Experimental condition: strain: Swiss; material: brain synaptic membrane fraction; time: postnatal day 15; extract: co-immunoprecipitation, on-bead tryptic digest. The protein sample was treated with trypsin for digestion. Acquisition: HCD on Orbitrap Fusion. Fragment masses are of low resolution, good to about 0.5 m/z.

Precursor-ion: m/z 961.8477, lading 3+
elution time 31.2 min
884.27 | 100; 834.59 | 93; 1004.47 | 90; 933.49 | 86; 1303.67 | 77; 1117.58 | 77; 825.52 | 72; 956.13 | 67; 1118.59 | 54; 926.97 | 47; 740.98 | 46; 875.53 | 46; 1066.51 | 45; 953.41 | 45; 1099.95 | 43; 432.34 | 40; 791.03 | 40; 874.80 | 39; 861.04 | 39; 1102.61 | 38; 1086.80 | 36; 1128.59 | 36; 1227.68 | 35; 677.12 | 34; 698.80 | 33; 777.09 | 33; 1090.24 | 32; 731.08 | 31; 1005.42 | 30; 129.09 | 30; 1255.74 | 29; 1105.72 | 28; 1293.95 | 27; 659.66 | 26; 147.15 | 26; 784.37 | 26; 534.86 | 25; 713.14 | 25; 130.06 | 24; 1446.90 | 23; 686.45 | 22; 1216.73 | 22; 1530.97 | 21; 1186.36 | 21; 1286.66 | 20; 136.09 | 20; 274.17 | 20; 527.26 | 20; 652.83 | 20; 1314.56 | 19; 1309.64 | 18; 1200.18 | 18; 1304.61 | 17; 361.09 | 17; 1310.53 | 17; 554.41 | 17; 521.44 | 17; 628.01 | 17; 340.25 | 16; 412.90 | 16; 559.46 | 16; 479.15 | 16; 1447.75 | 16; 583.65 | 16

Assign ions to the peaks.
432.34 is y3 | 274.17 is y4++ | 933.49 is y8 | 1004.47 is y9 | 1117.58 is y10 | 559.46 is y10++ | 1216.73 is y11 | 1303.67 is y12 | 534.86 is y16+++ | 1099.95 is y22++ | 1128.59 is y23++ | 1309.64 is y26++ | 527.26 is b4 | 713.14 is b14++ | 791.03 is b16++ | 834.59 is b17++ | 884.27 is b18++ | 861.04 is b26+++ | 1286.66 is y12-NH3 | 825.52 is b17-H2O++ | 652.83 is y12++ or y20-H2O+++ | 956.13 is parent-H2O+++ | 1005.42 is y9 iso1 | 1118.59 is y10 iso1 | 1304.61 is y12 iso1

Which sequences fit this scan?
KHFNTGPKPSSTAAGVSVIATTALDKER (firm)

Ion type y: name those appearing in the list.
y3, y4, y8, y9, y10, y11, y12, y16, y22, y23 and y26.

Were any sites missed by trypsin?
Count: 2. Location: after K1 and K26.